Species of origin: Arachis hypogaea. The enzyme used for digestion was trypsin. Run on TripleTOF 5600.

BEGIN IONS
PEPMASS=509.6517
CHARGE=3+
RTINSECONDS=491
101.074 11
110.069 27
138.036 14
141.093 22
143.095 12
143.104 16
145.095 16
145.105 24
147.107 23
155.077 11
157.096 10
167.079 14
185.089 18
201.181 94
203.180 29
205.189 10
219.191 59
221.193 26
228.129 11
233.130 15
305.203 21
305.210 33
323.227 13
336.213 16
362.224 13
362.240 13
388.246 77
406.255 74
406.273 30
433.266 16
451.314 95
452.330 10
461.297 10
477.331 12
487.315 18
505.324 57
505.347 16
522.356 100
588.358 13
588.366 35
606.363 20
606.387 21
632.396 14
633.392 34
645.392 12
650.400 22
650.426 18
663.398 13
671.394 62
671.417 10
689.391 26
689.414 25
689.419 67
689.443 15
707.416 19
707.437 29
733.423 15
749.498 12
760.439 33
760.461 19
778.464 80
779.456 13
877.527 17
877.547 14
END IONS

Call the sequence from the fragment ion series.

The precursor has m/z 509.6517 and charge 3+, which gives a neutral mass of 1525.933 Da.

In the y series, reading runs from the C-terminus and begins at water plus a proton (19.018):
y1 451.314: +432.296 = K(+304.21)
y2 522.356: +71.042 = A
y3 650.426: +128.070 = Q
End of the y ladder to MH+: 876.51 = an unassigned stretch

We read the b series from the N-terminus, starting from a proton (1.007):
b1 406.255: +405.248 = T with the terminal +304.21
b2 505.324: +99.069 = V
b3 606.387: +101.063 = T
b4 707.416: +101.029 = T
b5 778.464: +71.048 = A
b6 877.527: +99.063 = V
Gap between the last b ion and the whole peptide (MH+, less water): 631.40 = an unassigned stretch

Peptide: [iTRAQ8plex]-TVTTAVQAK[iTRAQ8plex] | calculated mass: 1525.929 Da.

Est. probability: 99%
Peak annotations: 522.36 -> y2, 451.31 -> y1, 778.46 -> b5, 406.26 -> b1, 505.32 -> b2, 588.37 -> b3-H2O, 633.39 -> y3-NH3, 305.21 -> tag ion, 689.41 -> b4-H2O, 606.39 -> b3, 760.46 -> b5-H2O, 707.42 -> b4, 650.43 -> y3, 487.32 -> b2-H2O, 877.53 -> b6, 477.33 -> a2